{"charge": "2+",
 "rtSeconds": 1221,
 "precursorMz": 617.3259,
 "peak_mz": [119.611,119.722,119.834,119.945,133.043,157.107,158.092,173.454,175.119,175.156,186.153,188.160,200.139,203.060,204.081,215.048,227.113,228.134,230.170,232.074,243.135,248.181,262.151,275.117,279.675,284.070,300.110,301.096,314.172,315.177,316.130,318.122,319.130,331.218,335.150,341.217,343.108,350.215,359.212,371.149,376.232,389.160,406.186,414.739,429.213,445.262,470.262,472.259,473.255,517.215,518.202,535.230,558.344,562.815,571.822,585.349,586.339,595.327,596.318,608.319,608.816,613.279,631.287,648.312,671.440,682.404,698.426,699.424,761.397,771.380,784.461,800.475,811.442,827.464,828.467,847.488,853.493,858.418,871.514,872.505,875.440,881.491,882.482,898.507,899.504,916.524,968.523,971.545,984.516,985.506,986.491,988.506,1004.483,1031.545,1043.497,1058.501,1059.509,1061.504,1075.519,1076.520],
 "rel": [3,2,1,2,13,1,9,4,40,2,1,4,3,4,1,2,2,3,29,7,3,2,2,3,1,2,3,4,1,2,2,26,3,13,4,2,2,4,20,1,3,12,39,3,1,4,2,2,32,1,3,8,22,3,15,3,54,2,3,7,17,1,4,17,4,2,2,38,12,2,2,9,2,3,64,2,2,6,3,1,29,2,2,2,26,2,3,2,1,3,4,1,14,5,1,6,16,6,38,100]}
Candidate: [TMT6plex]-ENILEAC[Carbamidomethyl]R
Chance of being right: 0.99
Molecular formula: C48[13C]4H89N14[15N]O17S
Precursor error: -1.1 ppm
Share of listed intensity explained: 65%
Bond coverage: 7 of 7
Species: Arabidopsis thaliana
Order taken from the database: none
Peak assignments: 175.119: y1+ | 335.150: y2+ | 406.186: y3+ | 535.230: y4+ | 648.312: y5+ | 761.397: y6+ | 875.440: y7+ | 359.212: b1+ | 473.255: b2+ | 586.339: b3+ | 699.424: b4+ | 828.467: b5+ | 899.504: b6+ | 157.107: y1-H2O+ | 158.092: y1-NH3+ | 318.122: y2-NH3+ | 389.160: y3-NH3+ | 517.215: y4-H2O+ | 518.202: y4-NH3+ | 631.287: y5-NH3+ | 858.418: y7-NH3+ | 811.442: b5-NH3+ | 881.491: b6-H2O+ | 882.482: b6-NH3+ | 331.218: a1+ | 445.262: a2+ | 558.344: a3+ | 800.475: a5+ | 871.514: a6+ | 608.319: p-H2O++ | 608.816: p-NH3++ | 200.139: internal NI-CO | 204.081: internal AC[Carbamidomethyl]-CO | 228.134: internal NI | 232.074: internal AC[Carbamidomethyl] | 243.135: internal LE | 314.172: internal LEA | 341.217: internal NIL | 470.262: internal NILE | 133.043: immonium C(cam) | 230.170: cleaved tag

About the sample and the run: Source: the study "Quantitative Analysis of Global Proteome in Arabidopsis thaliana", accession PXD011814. Sample: Arabidopsis thaliana. Experimental condition: material: seedling. Proteins were digested with trypsin. Instrument = Q Exactive; fragmentation = HCD.